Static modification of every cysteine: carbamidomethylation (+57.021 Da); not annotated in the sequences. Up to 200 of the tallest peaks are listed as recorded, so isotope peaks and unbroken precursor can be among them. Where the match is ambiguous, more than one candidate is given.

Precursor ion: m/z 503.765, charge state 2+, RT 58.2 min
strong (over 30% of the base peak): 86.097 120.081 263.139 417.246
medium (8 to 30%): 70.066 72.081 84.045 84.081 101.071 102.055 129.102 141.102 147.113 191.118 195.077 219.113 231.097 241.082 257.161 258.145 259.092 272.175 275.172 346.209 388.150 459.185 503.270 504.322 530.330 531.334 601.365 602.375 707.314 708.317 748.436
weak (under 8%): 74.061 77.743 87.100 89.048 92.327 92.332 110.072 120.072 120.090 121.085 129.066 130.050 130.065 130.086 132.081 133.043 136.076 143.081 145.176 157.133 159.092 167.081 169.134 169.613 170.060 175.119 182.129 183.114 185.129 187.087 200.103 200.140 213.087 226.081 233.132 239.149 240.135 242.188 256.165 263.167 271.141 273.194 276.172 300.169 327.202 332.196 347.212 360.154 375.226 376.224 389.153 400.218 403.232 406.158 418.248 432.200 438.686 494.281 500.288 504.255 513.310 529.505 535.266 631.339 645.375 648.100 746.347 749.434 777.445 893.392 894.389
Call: EEFALAAQK, 99%
Modifications: none | Matched intensity: 61% | Cleavages seen: 7 of 8 | Measured neutral mass: 1005.515 Da
Annotation:
147.113  y1
275.172  y2
346.209  y3
417.246  y4
530.330  y5
601.365  y6
748.436  y7
259.092  b2
406.158  b3
129.102  y1-H2O
130.086  y1-NH3
257.161  y2-H2O
258.145  y2-NH3
400.218  y4-NH3
241.082  b2-H2O
388.150  b3-H2O
459.185  b4-H2O
102.055  a1
231.097  a2
143.081  int(AA)
157.133  int(AL-CO)
185.129  int(AL)
191.118  int(FA-CO)
200.103  int(AQ)
219.113  int(FA)
256.165  int(ALA)
271.141  int(AAQ)
327.202  int(ALAA)
332.196  int(FAL)
403.232  int(FALA)
84.045  imm E-H2O
84.081  imm K-NH3
86.097  imm L/I
101.071  imm Q
120.081  imm F
87.100  imm L/I iso1
121.085  imm F iso1
347.212  y3 iso1
389.153  b3-H2O iso1
418.248  y4 iso1
531.334  y5 iso1
749.434  y7 iso1

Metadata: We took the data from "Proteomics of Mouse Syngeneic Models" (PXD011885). organism=Mus musculus. Conditions of this sample: strain: LLCsr; tumor type: lung cancer; extract: membrane-enriched fraction. Proteolysis was carried out with trypsin. Peptides were fragmented with HCD and the spectra were recorded on Q Exactive.